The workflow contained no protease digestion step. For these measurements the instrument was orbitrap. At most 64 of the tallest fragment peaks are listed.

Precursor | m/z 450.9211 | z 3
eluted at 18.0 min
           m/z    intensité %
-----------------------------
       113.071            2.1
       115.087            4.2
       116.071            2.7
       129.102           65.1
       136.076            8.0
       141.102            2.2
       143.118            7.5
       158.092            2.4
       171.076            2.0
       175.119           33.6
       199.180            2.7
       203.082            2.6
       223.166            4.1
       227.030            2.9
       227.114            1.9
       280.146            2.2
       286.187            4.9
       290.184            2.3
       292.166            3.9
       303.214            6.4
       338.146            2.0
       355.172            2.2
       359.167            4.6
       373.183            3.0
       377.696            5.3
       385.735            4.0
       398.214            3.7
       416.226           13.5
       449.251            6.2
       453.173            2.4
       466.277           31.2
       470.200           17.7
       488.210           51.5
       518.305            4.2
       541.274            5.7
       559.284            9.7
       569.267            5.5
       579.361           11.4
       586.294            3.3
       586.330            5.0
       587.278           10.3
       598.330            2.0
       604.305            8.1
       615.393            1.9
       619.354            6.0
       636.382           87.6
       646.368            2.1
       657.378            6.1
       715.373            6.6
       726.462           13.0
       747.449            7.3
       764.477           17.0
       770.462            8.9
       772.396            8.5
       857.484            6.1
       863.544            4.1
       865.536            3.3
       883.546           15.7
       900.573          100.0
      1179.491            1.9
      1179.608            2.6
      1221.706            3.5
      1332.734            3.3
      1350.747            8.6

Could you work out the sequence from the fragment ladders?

The precursor m/z of 450.9211 at charge 3+ translates to a neutral mass of 1349.741 Da.

y ladder from the C-terminus, baseline water + proton = 19.018:
y1 175.119: +156.101 = R
y2 303.214: +128.095 = K
y3 466.277: +163.063 = Y
y4 579.361: +113.084 = L/I
y5 636.382: +57.021 = G
y6 764.477: +128.095 = K
y7 863.544: +99.067 = V
y? 1221.706: +358.162 = residues not identified by this step
From: last y ion; to: whole peptide (MH+); difference: 129.04 = E

Series: b; read from: N-terminus; start: a proton (1.007):
b? 373.183: +372.176 = tentatively W + W
b? 488.210: +115.027 = D
b? 587.278: +99.068 = V
b? 715.373: +128.095 = K
b? 772.396: +57.023 = G

From b 373.183, y 1221.706 and the neutral mass: 243.13 = a gap (could be D + K, or R + S, in either order)

What the steps support is E[243.13]DVKGLYKR; they leave the rest open. Leu and Ile weigh the same, so both are written L.

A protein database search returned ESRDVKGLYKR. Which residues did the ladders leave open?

243.13: SR, 243.133 by calculation
Whole peptide: calculated 1349.742 Da, measured 1349.741.

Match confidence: high, 99%
Assignments:
175.119  y1 +R
303.214  y2 +K
466.277  y3 +Y
579.361  y4 +L
290.184  y4++
636.382  y5 +G
764.477  y6 +K
863.544  y7 +V
1221.706  y10 +SRD
373.183  b3 +ESR
488.210  b4 +D
587.278  b5 +V
715.373  b6 +K
772.396  b7 +G
158.092  y1-NH3
286.187  y2-NH3
449.251  y3-NH3
619.354  y5-NH3
747.449  y6-NH3
355.172  b3-H2O
470.200  b4-H2O
569.267  b5-H2O
377.696  b7-H2O++
559.284  a5
1350.747  p
292.166  int(YK)
359.167  int(SRD)
136.076  Y immonium